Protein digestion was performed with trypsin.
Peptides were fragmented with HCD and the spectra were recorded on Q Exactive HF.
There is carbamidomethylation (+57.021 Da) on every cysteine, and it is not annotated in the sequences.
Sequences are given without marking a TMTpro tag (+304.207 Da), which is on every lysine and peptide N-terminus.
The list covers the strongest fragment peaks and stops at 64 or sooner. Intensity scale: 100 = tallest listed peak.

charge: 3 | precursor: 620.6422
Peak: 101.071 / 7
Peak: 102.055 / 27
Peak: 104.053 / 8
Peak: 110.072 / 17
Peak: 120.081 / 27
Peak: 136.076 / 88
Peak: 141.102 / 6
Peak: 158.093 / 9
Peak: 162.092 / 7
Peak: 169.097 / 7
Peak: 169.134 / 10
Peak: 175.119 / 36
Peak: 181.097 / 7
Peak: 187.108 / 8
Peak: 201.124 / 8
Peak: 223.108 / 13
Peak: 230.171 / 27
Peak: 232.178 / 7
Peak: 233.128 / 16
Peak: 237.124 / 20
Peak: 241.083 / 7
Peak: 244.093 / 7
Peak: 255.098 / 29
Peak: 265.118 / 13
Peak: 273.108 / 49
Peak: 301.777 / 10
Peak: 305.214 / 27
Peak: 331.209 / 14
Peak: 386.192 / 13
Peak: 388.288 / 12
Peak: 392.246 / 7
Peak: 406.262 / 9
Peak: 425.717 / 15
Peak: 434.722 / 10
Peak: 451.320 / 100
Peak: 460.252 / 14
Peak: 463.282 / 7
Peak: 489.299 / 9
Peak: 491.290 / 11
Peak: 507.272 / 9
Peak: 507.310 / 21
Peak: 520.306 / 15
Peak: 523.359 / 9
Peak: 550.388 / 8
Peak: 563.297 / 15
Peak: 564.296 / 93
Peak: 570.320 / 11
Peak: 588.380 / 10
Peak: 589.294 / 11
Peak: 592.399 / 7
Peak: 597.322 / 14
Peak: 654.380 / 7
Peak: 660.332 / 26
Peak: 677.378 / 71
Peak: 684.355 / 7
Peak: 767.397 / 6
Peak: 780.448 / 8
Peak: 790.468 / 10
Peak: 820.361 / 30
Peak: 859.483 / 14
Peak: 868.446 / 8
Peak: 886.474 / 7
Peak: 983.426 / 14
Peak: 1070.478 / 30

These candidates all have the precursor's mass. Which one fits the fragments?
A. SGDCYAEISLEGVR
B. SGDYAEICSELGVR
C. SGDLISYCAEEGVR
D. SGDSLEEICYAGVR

C, which is SGDLISYCAEEGVR. The number of matched b and y ions is 5 for A, 4 for B, 11 for C and 4 for D.

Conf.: 99%
Ions assigned: 102.055 E immonium, 136.076 Y immonium, 158.093 y1-NH3, 175.119 y1, 305.214 cleaved tag, 331.209 y3, 392.246 b1, 460.252 y4, 564.296 b3, 589.294 y5, 660.332 y6, 677.378 b4, 790.468 b5, 820.361 y7, 859.483 b6-H2O, 983.426 y8